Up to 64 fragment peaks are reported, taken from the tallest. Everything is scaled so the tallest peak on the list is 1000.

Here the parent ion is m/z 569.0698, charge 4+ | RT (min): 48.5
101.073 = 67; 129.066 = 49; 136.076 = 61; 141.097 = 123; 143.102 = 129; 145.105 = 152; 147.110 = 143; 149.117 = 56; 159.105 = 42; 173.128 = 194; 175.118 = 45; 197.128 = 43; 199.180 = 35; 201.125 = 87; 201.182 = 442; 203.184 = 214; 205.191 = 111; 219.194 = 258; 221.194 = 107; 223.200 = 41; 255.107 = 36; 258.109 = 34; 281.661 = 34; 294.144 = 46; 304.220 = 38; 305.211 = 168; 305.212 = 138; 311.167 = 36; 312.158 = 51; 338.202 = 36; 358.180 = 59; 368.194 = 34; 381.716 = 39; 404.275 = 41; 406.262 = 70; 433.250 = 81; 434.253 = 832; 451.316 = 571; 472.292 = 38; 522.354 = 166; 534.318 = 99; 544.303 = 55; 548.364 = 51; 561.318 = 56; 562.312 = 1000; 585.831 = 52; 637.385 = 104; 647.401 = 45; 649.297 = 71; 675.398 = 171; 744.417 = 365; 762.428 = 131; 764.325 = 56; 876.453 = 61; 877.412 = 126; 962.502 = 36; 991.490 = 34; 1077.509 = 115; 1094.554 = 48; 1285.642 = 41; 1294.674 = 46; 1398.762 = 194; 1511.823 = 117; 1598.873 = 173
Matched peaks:
| m/z | ion |
|---|---|
| 451.316 | y(1)+ +K[+304.2054] |
| 522.354 | y(2)+ +A |
| 637.385 | y(3)+ +D |
| 585.831 | y(7)++ |
| 1398.762 | y(9)+ +LD |
| 1511.823 | y(10)+ +L |
| 1598.873 | y(11)+ +S |
| 434.253 | b(1)+ +[+304.2054]-E |
| 562.312 | b(2)+ +Q |
| 675.398 | b(3)+ +L |
| 762.428 | b(4)+ +S |
| 876.453 | b(12)++ |
| 544.303 | b(2)-H2O+ |
| 744.417 | b(4)-H2O+ |
| 406.262 | a(1)+ |
| 534.318 | a(2)+ |
| 647.401 | a(3)+ |
| 173.128 | LS-CO internal |
| 201.125 | LS internal |
| 305.212 | cleaved tag |
Peptide: [+304.2054]-EQLSLLDRFTEDAK[+304.2054]
Confidence: near certain
Formula: C86[13C]14H165N25[15N]2O32
Theoretical neutral mass: 2272.2524 Da
Precursor mass error: -1.0 ppm
Share of listed intensity explained: 56%
Cleavages seen: 9 of 13
Observed mass: 2272.250 Da

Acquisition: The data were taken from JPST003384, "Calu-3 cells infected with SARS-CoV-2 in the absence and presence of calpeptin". This one is from Homo sapiens. Cell lysate proteins digested and fractionated (apparently cation exchange, CEX fractions); 85 min LC gradient on a TripleTOF 5600. Sample conditions: strain: Calu-3; material: cells. The proteins had been digested by trypsin. Instrument = TripleTOF 5600.